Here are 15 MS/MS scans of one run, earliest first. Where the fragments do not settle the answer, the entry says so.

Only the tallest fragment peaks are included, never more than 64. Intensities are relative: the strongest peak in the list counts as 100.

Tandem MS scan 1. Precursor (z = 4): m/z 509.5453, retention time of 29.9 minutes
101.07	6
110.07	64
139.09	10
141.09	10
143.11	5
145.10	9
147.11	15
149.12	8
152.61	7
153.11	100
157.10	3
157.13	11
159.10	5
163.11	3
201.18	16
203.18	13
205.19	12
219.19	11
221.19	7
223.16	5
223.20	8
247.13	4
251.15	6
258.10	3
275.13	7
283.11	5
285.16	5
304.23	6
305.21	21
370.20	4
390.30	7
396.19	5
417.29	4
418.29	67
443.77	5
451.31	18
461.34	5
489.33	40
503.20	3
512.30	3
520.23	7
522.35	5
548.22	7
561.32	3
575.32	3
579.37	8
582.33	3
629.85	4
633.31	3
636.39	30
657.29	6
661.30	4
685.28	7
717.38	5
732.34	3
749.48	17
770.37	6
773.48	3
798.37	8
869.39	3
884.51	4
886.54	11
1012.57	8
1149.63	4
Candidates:
- (+304.21)-LAID(-18.01)GQQHHLGGAK(+304.21) (0.85)
- something else (0.15)
Monoisotopic mass: 2034.1584 Da
Intensity explained: 51%
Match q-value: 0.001
Observed mass: 2034.152 Da
Assignments: imm. Q 101.07; imm. H 110.07; int. HL-CO 223.16; int. HH-CO 247.13; int. HL 251.15; int. HH 275.13; int. D(-18.01)GQ 283.11; whole tag 305.21; a1 390.30; int. ID(-18.01)GQ 396.19; b1 418.29; y6++ 443.77; y1 451.31; a2 461.34; b2 489.33; y7++ 512.30; y2 522.35; b8++ 575.32; y3 579.37; y4 636.39; y11++ 717.38; y5 749.48; b6 884.51; y6 886.54; b7 1012.57; b8 1149.63

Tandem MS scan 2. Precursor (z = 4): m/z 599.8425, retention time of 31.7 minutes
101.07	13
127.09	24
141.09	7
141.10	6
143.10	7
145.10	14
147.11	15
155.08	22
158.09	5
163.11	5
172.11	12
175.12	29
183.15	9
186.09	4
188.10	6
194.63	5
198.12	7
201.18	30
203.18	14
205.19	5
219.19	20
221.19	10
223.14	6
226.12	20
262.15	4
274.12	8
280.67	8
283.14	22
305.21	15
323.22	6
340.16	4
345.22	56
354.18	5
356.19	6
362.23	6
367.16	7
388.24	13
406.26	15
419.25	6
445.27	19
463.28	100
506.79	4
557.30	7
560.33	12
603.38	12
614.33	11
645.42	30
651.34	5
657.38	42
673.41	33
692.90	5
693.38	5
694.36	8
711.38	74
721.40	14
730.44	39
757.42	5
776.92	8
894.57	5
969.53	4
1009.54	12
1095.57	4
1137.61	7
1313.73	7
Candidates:
- (+304.21)-TGPIGPQGAP(+15.99)GK(+304.21)PGPDGLR (0.75)
- something else (0.25)
Observed mass: 2395.341 Da
Assignments: imm. Q 101.07; int. GP-CO 127.09; int. GP 155.08; y1-NH3 158.09; y1 175.12; int. QG 186.09; int. PQ-CO 198.12; int. PQ 226.12; int. GPQ 283.14; whole tag 305.21; y3 345.22; int. PQGA 354.18; y7++ 356.19; int. PGPD 367.16; b1 406.26; b2-H2O 445.27; b2 463.28; y5 557.30; b3 560.33; int. P(+15.99)GK(+304.21) 603.38; y6 614.33; a4 645.42; y10++ 657.38; b4 673.41; y11++ 692.90; y7-H2O 693.38; y7-NH3 694.36; y7 711.38; y12++ 721.40; b5 730.44; y13-NH3++ 776.92; y10 1313.73

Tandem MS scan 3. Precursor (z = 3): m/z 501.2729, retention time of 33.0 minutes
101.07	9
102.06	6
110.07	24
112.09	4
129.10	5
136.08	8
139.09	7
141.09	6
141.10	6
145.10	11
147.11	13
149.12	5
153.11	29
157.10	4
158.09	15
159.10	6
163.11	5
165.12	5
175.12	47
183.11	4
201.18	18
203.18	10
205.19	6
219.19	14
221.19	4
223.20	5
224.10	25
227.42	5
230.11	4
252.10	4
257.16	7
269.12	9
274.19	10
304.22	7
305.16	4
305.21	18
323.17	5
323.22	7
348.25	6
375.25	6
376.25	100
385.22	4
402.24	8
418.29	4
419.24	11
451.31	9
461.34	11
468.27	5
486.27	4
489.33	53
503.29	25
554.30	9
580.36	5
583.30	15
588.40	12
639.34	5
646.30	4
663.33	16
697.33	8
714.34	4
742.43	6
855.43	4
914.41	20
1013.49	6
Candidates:
- (+304.21)-ALVD(-18.01)GPC(+57.02)TQVR (0.85)
- something else (0.15)
Monoisotopic mass: 1500.8026 Da
Intensity explained: 53%
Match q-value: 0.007
Observed mass: 1500.797 Da
Assignments: imm. Q 101.07; imm. R-NH3 112.09; y1-NH3 158.09; y1 175.12; int. TQ 230.11; int. D(-18.01)GP 252.10; y2-NH3 257.16; y2 274.19; whole tag 305.21; a1 348.25; b1 376.25; y3-NH3 385.22; y3 402.24; a2 461.34; y4-NH3 486.27; b2 489.33; y4 503.29; b3 588.40; y5-NH3 646.30; y5 663.33; b5 742.43; y8 914.41; y9 1013.49

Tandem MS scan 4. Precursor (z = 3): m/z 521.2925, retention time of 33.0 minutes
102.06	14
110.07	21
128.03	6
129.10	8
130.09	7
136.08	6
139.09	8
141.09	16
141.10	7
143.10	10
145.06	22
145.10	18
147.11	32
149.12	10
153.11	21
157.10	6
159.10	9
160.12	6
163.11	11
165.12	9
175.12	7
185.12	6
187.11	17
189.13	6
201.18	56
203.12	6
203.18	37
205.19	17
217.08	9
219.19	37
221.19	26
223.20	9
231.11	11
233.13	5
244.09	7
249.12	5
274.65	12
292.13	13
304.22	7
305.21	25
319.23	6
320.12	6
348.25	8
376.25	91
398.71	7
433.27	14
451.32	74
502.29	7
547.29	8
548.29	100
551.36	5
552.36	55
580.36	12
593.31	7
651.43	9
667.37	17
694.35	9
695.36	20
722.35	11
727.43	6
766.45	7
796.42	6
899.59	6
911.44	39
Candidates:
- (+304.21)-AD(+57.02)FTDVTK(+304.21) (0.75)
- something else (0.25)
Observed mass: 1560.856 Da
Assignments: whole tag 305.21; a1 348.25; b1 376.25; y1 451.32; b2 548.29; y2 552.36; y3 651.43; a3 667.37; b3 695.36; y4 766.45; b5 911.44

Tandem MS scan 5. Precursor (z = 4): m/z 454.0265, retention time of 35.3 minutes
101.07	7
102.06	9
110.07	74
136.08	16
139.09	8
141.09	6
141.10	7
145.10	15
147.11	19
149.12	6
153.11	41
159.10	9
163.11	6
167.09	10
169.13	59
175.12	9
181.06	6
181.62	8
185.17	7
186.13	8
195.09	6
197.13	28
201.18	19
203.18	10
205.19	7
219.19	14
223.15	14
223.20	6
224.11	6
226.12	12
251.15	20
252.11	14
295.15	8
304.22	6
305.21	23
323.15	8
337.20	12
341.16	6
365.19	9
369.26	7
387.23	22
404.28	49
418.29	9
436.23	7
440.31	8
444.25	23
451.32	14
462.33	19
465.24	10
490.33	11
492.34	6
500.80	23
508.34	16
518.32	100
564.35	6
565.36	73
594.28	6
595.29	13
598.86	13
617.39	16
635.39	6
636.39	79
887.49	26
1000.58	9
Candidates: no confident match
Observed mass: 1812.077 Da

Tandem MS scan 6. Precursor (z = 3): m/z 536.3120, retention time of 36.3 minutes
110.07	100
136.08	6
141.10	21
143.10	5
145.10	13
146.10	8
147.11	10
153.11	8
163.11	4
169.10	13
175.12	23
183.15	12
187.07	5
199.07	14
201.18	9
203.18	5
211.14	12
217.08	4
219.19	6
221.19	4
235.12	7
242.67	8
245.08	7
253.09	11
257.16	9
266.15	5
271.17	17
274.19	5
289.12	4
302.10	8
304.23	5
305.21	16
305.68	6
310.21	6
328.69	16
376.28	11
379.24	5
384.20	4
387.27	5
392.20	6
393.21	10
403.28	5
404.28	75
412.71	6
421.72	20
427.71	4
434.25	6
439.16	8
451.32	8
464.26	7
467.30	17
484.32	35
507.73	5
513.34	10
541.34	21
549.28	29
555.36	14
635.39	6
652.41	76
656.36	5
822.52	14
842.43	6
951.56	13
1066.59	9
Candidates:
- (+304.21)-VHN(+0.98)EGLPAPIVR (0.99)
Monoisotopic mass: 1605.9145 Da
Intensity explained: 76%
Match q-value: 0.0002
Observed mass: 1605.914 Da
Assignments: imm. H 110.07; int. PA-CO 141.10; int. PA 169.10; y1 175.12; int. LP-CO 183.15; int. EG 187.07; int. LP 211.14; int. N(+0.98)E-CO 217.08; y4++ 242.67; int. N(+0.98)E 245.08; int. HN(+0.98) 253.09; y2-NH3 257.16; int. PAP 266.15; b2++ 271.17; y2 274.19; int. N(+0.98)EG 302.10; int. PIV 310.21; b3++ 328.69; a1 376.28; b4-H2O++ 384.20; y3 387.27; b4++ 393.21; b1 404.28; b5-H2O++ 412.71; b5++ 421.72; int. HN(+0.98)EG 439.16; y4-NH3 467.30; y4 484.32; a2 513.34; b2 541.34; y5 555.36; y6-NH3 635.39; y6 652.41; b3 656.36; y8 822.52; b5 842.43; y9 951.56; y10 1066.59

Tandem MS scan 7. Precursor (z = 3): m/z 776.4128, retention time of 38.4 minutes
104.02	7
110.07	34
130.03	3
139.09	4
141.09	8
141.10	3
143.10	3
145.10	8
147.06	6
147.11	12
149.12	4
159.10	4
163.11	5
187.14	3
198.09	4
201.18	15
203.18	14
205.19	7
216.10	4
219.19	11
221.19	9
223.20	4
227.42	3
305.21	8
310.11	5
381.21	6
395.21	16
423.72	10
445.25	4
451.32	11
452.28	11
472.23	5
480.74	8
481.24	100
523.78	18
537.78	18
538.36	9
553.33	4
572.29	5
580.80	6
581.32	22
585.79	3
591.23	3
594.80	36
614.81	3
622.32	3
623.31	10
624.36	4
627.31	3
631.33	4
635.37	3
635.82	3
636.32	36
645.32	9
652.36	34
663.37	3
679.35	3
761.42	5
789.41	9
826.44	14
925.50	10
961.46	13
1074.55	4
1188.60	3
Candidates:
- (+304.21)-FEAHGDINTIVC(+71.04)NSK(+304.21) (0.75)
- something else (0.25)
Observed mass: 2326.217 Da
Assignments: imm. H 110.07; int. NT-H2O 198.09; int. NT 216.10; whole tag 305.21; int. HGD 310.11; b4++ 395.21; b5++ 423.72; y1 451.32; b1 452.28; b6-H2O++ 472.23; b6++ 481.24; b7++ 537.78; a2 553.33; b2 581.32; b8-H2O++ 585.79; b8++ 594.80; a3 624.36; y3-NH3 635.37; b9-H2O++ 636.32; b9++ 645.32; b3 652.36; a4 761.42; b4 789.41; y4 826.44; y5 925.50; b6 961.46; b7 1074.55; b8 1188.60

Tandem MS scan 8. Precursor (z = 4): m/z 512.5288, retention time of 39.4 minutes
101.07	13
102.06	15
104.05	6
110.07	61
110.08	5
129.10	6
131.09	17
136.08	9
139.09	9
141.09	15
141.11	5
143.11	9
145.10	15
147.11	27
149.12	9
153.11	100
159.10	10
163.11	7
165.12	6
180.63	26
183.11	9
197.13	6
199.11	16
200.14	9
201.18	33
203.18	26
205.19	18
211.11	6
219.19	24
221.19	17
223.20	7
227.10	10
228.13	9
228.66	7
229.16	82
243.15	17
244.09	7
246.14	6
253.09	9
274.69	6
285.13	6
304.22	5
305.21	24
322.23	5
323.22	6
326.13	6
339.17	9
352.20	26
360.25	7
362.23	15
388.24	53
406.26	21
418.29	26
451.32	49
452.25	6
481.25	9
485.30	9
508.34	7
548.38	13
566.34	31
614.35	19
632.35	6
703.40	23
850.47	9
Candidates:
- (+304.21)-T(-18.01)PELNLDQFHDK(+304.21) (0.40)
- (+304.21)-TPELNLD(-18.01)QFHDK(+304.21) (0.25)
- (+304.21)-TPE(-18.01)LNLDQFHDK(+304.21) (0.15)
- something else (0.20)
These differ only in where the modification sits.
Observed mass: 2046.086 Da
Assignments under the best match: imm. Q 101.07; imm. E 102.06; imm. H 110.07; whole tag 305.21; y3++ 352.20; a1 360.25; b1 388.24; y1 451.32; y5-NH3++ 481.25; b2 485.30; y2 566.34; b3 614.35; y3 703.40; y4 850.47

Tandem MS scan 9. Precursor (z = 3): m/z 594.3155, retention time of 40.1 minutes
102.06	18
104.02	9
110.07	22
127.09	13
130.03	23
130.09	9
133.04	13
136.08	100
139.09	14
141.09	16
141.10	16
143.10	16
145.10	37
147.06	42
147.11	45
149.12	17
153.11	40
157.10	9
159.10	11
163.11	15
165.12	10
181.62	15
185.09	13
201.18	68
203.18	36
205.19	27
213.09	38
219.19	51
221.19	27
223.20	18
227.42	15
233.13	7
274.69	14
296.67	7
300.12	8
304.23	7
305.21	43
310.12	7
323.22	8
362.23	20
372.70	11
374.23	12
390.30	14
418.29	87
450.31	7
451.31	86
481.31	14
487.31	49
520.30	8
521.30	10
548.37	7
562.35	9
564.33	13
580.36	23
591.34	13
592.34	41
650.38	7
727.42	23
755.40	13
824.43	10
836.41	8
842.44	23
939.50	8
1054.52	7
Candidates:
- (+304.21)-IC(+71.04)YSPDFEK(+304.21) (0.75)
- something else (0.25)
Observed mass: 1779.925 Da
Assignments: imm. E 102.06; imm. Y 136.08; int. SPD 300.12; whole tag 305.21; a1 390.30; b1 418.29; y1 451.31; y2-H2O 562.35; y2 580.36; b2 592.34; y3 727.42; b3 755.40; b4-H2O 824.43; b4 842.44; b6 1054.52

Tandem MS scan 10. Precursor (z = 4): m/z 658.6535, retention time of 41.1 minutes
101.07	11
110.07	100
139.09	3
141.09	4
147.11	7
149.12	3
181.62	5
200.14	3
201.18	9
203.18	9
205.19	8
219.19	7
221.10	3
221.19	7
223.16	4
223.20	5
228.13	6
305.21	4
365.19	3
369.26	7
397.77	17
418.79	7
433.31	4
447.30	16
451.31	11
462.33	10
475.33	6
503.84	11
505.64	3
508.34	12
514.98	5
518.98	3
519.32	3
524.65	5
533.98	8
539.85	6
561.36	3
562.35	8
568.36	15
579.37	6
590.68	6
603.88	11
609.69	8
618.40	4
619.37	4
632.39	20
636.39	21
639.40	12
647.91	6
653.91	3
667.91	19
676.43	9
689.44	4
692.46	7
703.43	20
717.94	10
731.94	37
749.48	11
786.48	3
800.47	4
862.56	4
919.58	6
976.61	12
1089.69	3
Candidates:
- (+304.21)-K(+304.21)VIE(+57.02)QAQHINLLQK(+304.21) (0.50)
- (+304.21)-K(+304.21)VIEQAQH(+57.02)INLLQK(+304.21) (0.10)
- something else (0.40)
These differ only in where the modification sits.
Observed mass: 2630.585 Da
Assignments under the best match: imm. Q 101.07; imm. H 110.07; int. IN-CO 200.14; int. IN 228.13; whole tag 305.21; int. HIN 365.19; b1++ 369.26; b2++ 418.79; y1-H2O 433.31; y1 451.31; b3++ 475.33; b8+++ 533.98; y2-H2O 561.36; y2-NH3 562.35; b4++ 568.36; y2 579.37; b10+++ 609.69; b5++ 632.39; b6++ 667.91; y3 692.46; b7++ 731.94; b8++ 800.47; y5 919.58

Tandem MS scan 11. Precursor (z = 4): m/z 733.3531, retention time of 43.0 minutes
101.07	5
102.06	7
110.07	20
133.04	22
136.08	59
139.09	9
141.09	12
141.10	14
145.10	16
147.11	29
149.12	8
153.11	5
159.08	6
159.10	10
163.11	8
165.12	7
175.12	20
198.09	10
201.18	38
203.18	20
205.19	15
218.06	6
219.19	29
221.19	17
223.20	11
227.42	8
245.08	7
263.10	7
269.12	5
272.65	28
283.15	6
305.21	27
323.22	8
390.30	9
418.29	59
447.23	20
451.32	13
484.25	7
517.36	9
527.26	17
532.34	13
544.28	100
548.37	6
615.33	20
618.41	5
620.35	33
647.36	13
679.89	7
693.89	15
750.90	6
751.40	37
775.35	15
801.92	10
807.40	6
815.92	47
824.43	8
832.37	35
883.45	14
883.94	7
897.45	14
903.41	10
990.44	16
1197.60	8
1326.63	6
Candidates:
- (+304.21)-INN(+0.98)C(+57.02)K(+304.21)FDEYFSAGC(+57.02)APGSQR (0.98)
Monoisotopic mass: 2929.3948 Da
Intensity explained: 60%
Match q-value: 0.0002
Observed mass: 2929.383 Da
Assignments: imm. Q 101.07; imm. E 102.06; imm. C(cam) 133.04; imm. Y 136.08; int. SA 159.08; y1 175.12; int. GC(+57.02) 218.06; int. DE 245.08; int. FD 263.10; y5++ 272.65; a1 390.30; b1 418.29; y4 447.23; y5-NH3 527.26; b2 532.34; y5 544.28; y6 615.33; b5++ 620.35; b3 647.36; b6++ 693.89; b7++ 751.40; y7 775.35; b4 807.40; b8++ 815.92; y8 832.37; b9++ 897.45; y9 903.41; y10 990.44

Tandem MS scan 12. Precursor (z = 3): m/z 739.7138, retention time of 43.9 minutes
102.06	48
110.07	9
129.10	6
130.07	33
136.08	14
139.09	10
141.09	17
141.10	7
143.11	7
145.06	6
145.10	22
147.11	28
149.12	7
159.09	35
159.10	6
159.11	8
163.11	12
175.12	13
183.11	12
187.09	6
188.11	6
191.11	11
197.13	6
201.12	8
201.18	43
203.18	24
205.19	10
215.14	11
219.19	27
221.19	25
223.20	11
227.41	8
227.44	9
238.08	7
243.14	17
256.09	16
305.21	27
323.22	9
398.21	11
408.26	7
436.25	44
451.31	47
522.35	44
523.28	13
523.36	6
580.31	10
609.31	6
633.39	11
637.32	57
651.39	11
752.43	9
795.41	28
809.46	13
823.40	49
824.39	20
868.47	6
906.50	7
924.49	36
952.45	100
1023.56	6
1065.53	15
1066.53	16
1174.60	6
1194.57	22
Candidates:
- (+304.21)-MSGGWELEVN(+0.98)GTEAK(+304.21) (0.90)
Monoisotopic mass: 2216.1245 Da
Intensity explained: 55%
Observed mass: 2216.120 Da
Assignments: imm. E 102.06; int. SG 145.06; imm. W 159.09; whole tag 305.21; a1 408.26; b1 436.25; y1 451.31; y2 522.35; b2 523.28; b3 580.31; b4 637.32; y3 651.39; y4 752.43; a5 795.41; y5 809.46; b5 823.40; y6 924.49; b6 952.45; y7 1023.56; b7 1065.53; b7 isotope 1066.53; b8 1194.57

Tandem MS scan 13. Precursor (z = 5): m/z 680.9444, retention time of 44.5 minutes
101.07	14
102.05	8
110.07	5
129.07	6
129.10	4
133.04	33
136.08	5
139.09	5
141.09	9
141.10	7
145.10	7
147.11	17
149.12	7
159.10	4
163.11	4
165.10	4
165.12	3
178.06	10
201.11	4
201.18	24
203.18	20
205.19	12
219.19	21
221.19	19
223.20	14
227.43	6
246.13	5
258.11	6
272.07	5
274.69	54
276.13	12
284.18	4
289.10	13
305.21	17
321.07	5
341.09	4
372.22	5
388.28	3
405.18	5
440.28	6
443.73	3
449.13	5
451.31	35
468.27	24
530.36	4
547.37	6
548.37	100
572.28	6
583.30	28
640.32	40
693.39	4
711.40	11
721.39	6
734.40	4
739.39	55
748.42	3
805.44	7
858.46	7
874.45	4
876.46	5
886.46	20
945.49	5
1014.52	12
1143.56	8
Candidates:
- (+304.21)-YN(+0.98)GVFQEC(+57.02)C(+57.02)QAEDK(+304.21)GAC(+57.02)LLPK(+304.21) (0.90)
Monoisotopic mass: 3399.7029 Da
Intensity explained: 64%
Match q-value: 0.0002
Observed mass: 3399.686 Da
Assignments: imm. Q 101.07; imm. E 102.05; int. GA 129.07; imm. C(cam) 133.04; imm. Y 136.08; y2++ 274.69; int. FQ 276.13; int. C(+57.02)Q 289.10; whole tag 305.21; int. C(+57.02)C(+57.02) 321.07; a1 440.28; y1 451.31; b1 468.27; y2 548.37; b2 583.30; b3 640.32; a4 711.40; b4-H2O 721.39; b4 739.39; a5 858.46; b5 886.46; b6 1014.52; b7 1143.56

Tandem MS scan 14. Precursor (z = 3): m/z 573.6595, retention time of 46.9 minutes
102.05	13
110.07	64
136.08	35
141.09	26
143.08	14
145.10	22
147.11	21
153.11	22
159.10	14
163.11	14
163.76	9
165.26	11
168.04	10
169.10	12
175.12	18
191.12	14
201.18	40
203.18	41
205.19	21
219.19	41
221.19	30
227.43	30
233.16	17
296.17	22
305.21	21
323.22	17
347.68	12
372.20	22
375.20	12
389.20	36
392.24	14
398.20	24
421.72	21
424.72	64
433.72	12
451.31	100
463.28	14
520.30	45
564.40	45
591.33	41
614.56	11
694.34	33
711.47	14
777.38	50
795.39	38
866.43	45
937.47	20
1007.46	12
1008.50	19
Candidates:
- (+304.21)-SAGACTAAAFLK(+304.21) (0.99)
Monoisotopic mass: 1717.9646 Da
Intensity explained: 37%
Observed mass: 1717.957 Da
Assignments: b1 392.24; y1 451.31; b2 463.28; b3 520.30; y2 564.40; b4 591.33; b5 694.34; y3 711.47; b6-H2O 777.38; b6 795.39; b7 866.43; b8 937.47; b9 1008.50

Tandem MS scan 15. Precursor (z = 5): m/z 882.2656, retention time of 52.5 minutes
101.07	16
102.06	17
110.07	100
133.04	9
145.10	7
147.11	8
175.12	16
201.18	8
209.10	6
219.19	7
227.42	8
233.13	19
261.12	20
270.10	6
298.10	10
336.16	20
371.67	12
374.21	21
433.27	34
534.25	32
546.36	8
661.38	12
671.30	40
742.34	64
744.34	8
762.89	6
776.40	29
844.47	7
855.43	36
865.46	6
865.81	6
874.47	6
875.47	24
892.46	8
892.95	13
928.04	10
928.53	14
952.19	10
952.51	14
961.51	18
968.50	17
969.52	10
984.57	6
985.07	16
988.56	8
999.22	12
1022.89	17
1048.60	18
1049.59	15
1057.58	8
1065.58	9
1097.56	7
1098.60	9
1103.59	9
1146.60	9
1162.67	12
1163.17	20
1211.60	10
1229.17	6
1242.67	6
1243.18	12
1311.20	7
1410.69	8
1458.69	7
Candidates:
- (+304.21)-QIDDVLSVASVRPAVLQVEC(+57.02)HPYLAQNELIAHC(+57.02)QAR selected as M+3 (0.98)
Monoisotopic mass: 4403.2785 Da
Intensity explained: 78%
Observed mass: 4406.292 Da (M+3 peak)
Assignments: imm. Q 101.07; imm. E 102.06; imm. H 110.07; imm. C(cam) 133.04; y1 175.12; int. AH 209.10; int. PY-CO 233.13; int. PY 261.12; int. C(+57.02)H-CO 270.10; int. C(+57.02)H 298.10; y5++ 336.16; y6++ 371.67; y3 374.21; b1 433.27; y4 534.25; b2 546.36; b3 661.38; y5 671.30; y6 742.34; b4 776.40; y7 855.43; b21+++ 874.47; b5 875.47; y15++ 892.46; y15++ isotope 892.95; b15++ 928.04; b15++ isotope 928.53; y8 968.50; b16++ 984.57; b16++ isotope 985.07; b6 988.56; b17++ 1048.60; b7-H2O 1057.58; y9 1097.56; b19++ 1162.67; b19++ isotope 1163.17; y10 1211.60; b20++ 1242.67; b20++ isotope 1243.18; b21++ 1311.20; y12 1410.69

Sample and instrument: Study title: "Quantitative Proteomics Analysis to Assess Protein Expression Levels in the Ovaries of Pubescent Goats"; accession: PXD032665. The specimen is from Capra hircus. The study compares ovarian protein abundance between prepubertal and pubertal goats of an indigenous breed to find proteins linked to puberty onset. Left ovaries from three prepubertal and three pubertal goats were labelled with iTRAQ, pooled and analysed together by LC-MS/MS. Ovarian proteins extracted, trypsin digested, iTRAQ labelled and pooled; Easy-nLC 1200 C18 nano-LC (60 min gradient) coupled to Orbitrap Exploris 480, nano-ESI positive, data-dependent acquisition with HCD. Protease used: trypsin.